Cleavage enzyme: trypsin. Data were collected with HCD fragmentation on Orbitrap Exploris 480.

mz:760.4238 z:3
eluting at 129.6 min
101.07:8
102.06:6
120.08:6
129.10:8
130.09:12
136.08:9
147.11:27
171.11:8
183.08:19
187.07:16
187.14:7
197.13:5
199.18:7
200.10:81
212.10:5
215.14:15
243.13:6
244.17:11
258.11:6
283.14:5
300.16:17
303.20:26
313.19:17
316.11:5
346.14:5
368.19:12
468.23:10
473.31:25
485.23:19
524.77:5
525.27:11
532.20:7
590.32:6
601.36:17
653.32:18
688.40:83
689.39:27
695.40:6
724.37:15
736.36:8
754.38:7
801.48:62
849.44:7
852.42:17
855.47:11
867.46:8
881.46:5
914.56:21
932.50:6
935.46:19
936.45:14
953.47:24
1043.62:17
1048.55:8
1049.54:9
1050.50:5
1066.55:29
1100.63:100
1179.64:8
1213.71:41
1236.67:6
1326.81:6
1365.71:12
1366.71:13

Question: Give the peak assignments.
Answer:
ion	m/z
y1 +K	147.11
y3 +GV	303.20
y5 +GL	473.31
y6 +Q	601.36
y7 +S	688.40
y8 +L	801.48
y9 +I	914.56
y10 +E	1043.62
y11 +G	1100.63
y12 +I	1213.71
y13 +L	1326.81
b2 +AQ	200.10
b3 +L	313.19
b5 +GD	485.23
b7 +PA	653.32
b8 +A	724.37
b9 +Q	852.42
b10 +T	953.47
b11 +L	1066.55
b12 +I	1179.64
b13 +G	1236.67
b14 +E	1365.71
y1-18	129.10
y1-17	130.09
b2-17	183.08
b10-18	935.46
b10-17	936.45
b11-18	1048.55
b11-17	1049.54
int. LG	171.11
int. GE	187.07
int. TL-28	187.14
int. TL-18	197.13
int. TL	215.14
int. EI	243.13
int. IGE	300.16
int. PAAQ	368.19
Imm-Q	101.07
Imm-E	102.06
b14 iso1	1366.71

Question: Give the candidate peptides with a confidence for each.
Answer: AQLGDPAAQTLIGEILSQGLGVK (99%)

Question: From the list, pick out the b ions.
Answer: b2, b3, b5, b7, b8, b9, b10, b11, b12, b13 and b14.

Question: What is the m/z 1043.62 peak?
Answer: The signal at m/z 1043.62 is annotated y10: the last 10 residues (EILSQGLGVK), charge 1+.

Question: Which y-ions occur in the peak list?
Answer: y1, y3, y5, y6, y7, y8, y9, y10, y11, y12 and y13.